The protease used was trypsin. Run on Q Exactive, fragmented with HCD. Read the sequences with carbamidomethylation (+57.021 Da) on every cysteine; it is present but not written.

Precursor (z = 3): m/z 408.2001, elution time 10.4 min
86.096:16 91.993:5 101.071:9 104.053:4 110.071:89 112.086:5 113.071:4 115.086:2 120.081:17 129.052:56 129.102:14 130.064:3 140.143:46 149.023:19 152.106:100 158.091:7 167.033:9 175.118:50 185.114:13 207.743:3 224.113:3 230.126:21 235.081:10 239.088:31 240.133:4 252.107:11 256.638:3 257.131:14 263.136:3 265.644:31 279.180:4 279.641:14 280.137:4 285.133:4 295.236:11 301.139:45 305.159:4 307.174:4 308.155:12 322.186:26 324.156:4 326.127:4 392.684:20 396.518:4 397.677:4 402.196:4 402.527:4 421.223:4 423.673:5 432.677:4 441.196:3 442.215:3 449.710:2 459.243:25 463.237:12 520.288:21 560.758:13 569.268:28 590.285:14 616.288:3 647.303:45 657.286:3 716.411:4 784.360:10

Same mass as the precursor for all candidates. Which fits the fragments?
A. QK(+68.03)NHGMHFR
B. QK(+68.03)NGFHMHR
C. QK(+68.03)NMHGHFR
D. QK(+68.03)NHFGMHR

Option: A; peptide: QK(+68.03)NHGMHFR.

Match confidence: 99%
Fragment annotation:
  175.118 y1+
  322.186 y2+
  459.243 y3+
  230.126 y3++
  590.285 y4+
  647.303 y5+
  324.156 y5++
  784.360 y6+
  392.684 y6++
  449.710 y7++
  158.091 y1-NH3+
  305.159 y2-NH3+
  442.215 y3-NH3+
  441.196 y7-NH3++
  307.174 b2-H2O+
  308.155 b2-NH3+
  279.641 b4-H2O++
  280.137 b4-NH3++
  101.071 a1+
  402.196 precursor-H2O+++
  402.527 precursor-NH3+++
  224.113 internal NH-CO
  252.107 internal NH
  285.133 internal HF
  326.127 internal HGM
  104.053 imm. M
  110.071 imm. H
  112.086 imm. R-NH3
  120.081 imm. F